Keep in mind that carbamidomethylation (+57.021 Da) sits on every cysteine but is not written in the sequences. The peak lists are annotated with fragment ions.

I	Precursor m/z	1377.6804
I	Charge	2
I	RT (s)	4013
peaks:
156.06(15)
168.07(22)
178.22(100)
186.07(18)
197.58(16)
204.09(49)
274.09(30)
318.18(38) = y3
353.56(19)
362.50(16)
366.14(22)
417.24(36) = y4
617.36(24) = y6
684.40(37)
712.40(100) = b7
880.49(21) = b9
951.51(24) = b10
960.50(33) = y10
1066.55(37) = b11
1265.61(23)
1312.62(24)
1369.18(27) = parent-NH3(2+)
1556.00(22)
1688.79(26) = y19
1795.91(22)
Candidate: KGDGLQLPAADGAAASNAADSANASLVNGK (prob. 0.90)
Mods: none; Theoretical neutral mass: 2753.3580 Da; Mass error: -4.3 ppm; Intensity explained: 46%; Protein: Plasma membrane calcium-transporting ATPase 2 (ATP2B2, Q01814); Neutral mass: 2753.346 Da

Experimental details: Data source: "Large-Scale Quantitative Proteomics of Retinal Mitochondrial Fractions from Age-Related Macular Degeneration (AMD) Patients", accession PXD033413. Biological source: Homo sapiens. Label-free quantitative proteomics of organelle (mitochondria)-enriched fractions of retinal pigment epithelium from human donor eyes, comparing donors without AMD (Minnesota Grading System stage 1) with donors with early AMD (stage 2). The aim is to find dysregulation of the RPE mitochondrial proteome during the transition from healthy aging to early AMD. Sample details: material: retinal pigment epithelium, organelle-enriched fraction; clinical group: early AMD (Minnesota Grading System stage 2). Protein cleavage by trypsin. MS instrument: Orbitrap Fusion Lumos.